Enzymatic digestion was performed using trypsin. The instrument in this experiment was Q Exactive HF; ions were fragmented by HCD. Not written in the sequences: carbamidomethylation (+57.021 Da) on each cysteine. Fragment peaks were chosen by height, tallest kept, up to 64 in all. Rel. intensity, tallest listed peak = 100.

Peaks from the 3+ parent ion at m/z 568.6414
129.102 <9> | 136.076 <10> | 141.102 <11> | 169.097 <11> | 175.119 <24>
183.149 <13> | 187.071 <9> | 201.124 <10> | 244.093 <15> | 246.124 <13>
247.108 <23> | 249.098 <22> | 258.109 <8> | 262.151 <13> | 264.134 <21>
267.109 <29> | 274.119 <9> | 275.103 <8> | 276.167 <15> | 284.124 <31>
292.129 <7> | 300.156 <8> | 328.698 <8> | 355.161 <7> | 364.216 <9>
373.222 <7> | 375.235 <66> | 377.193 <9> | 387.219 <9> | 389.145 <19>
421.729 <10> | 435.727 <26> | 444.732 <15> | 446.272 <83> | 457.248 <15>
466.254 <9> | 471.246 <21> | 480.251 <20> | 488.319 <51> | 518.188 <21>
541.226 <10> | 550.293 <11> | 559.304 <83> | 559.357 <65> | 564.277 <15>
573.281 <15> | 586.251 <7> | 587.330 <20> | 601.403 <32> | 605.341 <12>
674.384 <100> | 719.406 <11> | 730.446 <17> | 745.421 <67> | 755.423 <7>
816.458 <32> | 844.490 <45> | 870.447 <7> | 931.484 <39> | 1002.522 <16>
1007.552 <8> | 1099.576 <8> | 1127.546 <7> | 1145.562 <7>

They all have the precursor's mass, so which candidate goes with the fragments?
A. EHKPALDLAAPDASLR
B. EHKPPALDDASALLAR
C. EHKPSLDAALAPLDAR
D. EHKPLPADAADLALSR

D = EHKPLPADAADLALSR. Matched b and y ions: 5 for A, 8 for B, 3 for C and 20 for D.

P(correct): 99%
Identified fragments: 141.10 [int PA-CO] | 169.10 [int PA] | 175.12 [y1] | 187.07 [int AD] | 201.12 [int LS] | 249.10 [b2-H2O] | 258.11 [int ADA] | 262.15 [y2] | 267.11 [b2] | 284.12 [int PAD] | 300.16 [int ADL] | 355.16 [int PADA] | 375.24 [y3] | 377.19 [b3-H2O] | 387.22 [b7^2] | 435.73 [b8-H2O^2] | 444.73 [b8^2] | 446.27 [y4] | 471.25 [b9-H2O^2] | 480.25 [b9^2] | 541.23 [int PADAAD] | 550.29 [y11^2] | 559.36 [y5] | 564.28 [b11-H2O^2] | 573.28 [b11^2] | 587.33 [b5-H2O] | 605.34 [b5] | 674.38 [y6] | 719.41 [y14^2] | 745.42 [y7] | 755.42 [b7-H2O] | 816.46 [y8] | 870.45 [b8-H2O] | 931.48 [y9] | 1002.52 [y10] | 1099.58 [y11] | 1127.55 [b11-H2O] | 1145.56 [b11]